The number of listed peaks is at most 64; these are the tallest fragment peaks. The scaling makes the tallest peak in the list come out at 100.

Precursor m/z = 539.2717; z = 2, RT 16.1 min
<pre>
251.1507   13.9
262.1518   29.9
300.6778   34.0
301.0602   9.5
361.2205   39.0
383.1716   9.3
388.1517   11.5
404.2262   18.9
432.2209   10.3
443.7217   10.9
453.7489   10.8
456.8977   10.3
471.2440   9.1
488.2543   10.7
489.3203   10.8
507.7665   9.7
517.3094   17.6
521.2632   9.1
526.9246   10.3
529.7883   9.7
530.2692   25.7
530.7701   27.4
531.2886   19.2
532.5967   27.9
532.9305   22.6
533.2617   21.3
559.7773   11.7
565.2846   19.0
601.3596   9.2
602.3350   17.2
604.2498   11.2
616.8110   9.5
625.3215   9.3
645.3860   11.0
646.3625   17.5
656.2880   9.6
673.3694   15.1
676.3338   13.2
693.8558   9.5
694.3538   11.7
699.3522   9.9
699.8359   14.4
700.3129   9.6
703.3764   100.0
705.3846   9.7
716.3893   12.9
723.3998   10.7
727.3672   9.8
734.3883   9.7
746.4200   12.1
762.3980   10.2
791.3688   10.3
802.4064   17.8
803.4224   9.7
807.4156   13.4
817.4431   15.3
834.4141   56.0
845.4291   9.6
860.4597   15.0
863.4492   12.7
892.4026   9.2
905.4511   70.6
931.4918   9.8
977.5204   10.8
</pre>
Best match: TAAMGELAASR
Conf.: 0.99
Chemical formula: C43H76N14O16S; Monoisotopic mass: 1076.5284 Da; Precursor mass error: +0.4 ppm; Matched intensity: 34%; Bond coverage: 7 of 10; Source protein: PatA-like N-terminal domain-containing protein (MXAN_3843, Q1D5P8); Position in protein: 342-352; Observed mass: 1076.529 Da; Order not fixed by the main ion series: T1-A2, S10-R11
Peaks accounted for: y2 (262.1518); y4 (404.2262); y5 (517.3094); parent-H2O(2+) (530.2692); parent-H2O(2+) isotope (530.7701); y6 (646.3625); y7 (703.3764); y8 (834.4141); y9 (905.4511)

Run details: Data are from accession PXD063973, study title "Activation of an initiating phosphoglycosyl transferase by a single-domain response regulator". Taxon: Myxococcus xanthus DK 1622. Sample details: strain: DK1622 background; material: cells. Digestion was done with trypsin. Instrument: Orbitrap Exploris 480 (fragmentation by HCD).